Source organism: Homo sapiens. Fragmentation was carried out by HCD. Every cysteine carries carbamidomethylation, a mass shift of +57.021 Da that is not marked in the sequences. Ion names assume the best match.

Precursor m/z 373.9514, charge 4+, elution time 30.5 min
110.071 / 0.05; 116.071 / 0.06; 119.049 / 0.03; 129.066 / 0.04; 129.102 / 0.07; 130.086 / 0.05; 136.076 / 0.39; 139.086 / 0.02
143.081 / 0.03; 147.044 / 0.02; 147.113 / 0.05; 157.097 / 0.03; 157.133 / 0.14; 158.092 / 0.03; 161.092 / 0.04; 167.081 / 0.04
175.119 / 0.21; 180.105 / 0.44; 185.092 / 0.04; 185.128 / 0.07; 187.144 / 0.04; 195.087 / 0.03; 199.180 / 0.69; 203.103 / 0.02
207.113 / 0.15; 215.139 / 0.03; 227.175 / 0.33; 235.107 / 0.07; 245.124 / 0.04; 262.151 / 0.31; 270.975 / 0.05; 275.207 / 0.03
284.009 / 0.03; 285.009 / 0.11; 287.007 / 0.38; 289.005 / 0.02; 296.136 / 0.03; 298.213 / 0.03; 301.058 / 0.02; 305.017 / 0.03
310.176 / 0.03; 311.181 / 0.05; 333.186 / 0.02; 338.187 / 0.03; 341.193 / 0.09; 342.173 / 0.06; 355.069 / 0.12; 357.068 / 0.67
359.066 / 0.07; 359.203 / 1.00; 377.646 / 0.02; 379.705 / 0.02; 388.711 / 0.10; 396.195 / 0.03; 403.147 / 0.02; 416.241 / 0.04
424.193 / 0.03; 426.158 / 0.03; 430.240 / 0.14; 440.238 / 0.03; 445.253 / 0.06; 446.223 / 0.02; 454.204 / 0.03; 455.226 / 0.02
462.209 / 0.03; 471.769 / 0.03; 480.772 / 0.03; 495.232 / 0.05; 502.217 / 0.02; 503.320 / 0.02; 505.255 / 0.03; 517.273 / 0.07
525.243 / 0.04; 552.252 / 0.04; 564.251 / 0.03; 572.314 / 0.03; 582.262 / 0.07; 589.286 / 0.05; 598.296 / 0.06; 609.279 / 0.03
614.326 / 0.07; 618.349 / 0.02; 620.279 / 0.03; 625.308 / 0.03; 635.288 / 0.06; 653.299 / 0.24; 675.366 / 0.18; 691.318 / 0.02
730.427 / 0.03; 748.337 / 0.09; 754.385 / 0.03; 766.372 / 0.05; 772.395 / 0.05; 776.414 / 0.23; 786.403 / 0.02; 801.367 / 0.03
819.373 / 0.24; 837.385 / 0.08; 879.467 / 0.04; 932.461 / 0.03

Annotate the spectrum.
mz,ion
175.12,y1
262.15,y2
359.20,y3
180.11,y3^2
430.24,y4
517.27,y5
614.33,y6
772.40,y8
455.23,y9^2
598.30,y13^2
227.18,b2
298.21,b3
879.47,b10
440.24,b10^2
158.09,y1-NH3
245.12,y2-NH3
341.19,y3-H2O
207.11,y4-NH3^2
754.39,y8-H2O
446.22,y9-H2O^2
589.29,y13-H2O^2
199.18,a2
129.07,internal AG
157.10,internal PS-CO
157.13,internal LA-CO
167.08,internal PS-H2O
185.09,internal PS
185.13,internal LA
195.09,internal HG
296.14,internal GTH
110.07,H immonium

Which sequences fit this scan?
LLAGAGTHGTPSAPSR
Reliability: 99%